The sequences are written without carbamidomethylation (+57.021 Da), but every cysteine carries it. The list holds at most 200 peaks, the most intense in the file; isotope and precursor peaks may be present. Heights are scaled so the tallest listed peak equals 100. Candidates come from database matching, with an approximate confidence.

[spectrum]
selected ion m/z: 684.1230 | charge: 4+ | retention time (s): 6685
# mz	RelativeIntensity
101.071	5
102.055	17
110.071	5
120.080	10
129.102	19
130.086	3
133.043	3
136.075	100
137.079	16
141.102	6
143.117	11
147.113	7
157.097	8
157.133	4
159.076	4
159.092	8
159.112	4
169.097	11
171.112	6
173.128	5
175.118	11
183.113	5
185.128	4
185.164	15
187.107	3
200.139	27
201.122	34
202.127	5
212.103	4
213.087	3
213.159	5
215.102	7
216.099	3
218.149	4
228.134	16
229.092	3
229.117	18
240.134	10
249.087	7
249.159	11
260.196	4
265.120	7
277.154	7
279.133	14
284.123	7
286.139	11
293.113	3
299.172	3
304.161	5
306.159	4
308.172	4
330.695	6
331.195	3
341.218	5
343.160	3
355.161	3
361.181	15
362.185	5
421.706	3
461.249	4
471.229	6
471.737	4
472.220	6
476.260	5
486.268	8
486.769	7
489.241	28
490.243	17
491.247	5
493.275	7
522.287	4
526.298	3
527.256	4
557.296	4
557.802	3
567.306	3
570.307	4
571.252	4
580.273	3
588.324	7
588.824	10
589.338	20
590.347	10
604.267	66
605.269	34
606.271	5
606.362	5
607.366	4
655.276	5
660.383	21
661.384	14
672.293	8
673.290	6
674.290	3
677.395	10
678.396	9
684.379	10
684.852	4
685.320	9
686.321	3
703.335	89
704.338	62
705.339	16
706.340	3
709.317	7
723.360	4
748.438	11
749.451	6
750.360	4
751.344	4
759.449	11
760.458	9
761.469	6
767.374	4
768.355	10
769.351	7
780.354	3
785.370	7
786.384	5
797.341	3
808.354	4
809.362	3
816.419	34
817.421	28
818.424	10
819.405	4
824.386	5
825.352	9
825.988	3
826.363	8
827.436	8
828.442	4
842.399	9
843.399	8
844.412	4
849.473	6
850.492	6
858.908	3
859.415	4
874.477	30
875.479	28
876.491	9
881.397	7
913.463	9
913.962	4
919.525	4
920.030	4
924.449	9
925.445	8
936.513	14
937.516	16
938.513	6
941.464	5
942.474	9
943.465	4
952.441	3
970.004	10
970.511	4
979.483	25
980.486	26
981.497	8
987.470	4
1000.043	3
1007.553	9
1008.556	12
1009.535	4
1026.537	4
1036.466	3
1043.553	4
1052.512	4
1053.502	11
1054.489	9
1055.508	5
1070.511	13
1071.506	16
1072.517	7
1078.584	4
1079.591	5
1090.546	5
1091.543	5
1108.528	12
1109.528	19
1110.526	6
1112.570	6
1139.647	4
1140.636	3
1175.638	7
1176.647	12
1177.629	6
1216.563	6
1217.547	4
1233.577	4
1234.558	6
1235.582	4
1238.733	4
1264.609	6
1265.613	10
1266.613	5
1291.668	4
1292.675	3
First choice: HGLPALAVDPAASTAALFQ[-17.0265]AKRMASAGK (confidence 30%); or other (confidence 70%)
Observed mass: 2732.463 Da
Ion assignments: 874.477 b9 | 875.479 b9 iso1 | 979.483 y20-NH3++ | 660.383 b7 | 589.338 b6 | 129.102 y1-H2O | 661.384 b7 iso1 | 759.449 b8 | 120.080 imm. F | 590.347 b6 iso1 | 876.491 b9 iso2 | 760.458 b8 iso1 | 1007.553 b21++ | 486.268 b10++ | 147.113 y1 | 486.769 b10++ iso1 | 330.695 b7++ | 1177.629 y11 | 110.071 imm. H | 476.260 b5 | 308.172 b3 | 919.525 y9 | 187.107 y2-NH3 | 130.086 y1-NH3 | 331.195 b7++ iso1

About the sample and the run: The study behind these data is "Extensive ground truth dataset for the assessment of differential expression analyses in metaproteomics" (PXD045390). Digest: trypsin. The measurements used Orbitrap Exploris 480 as the mass spectrometer and HCD for fragmentation.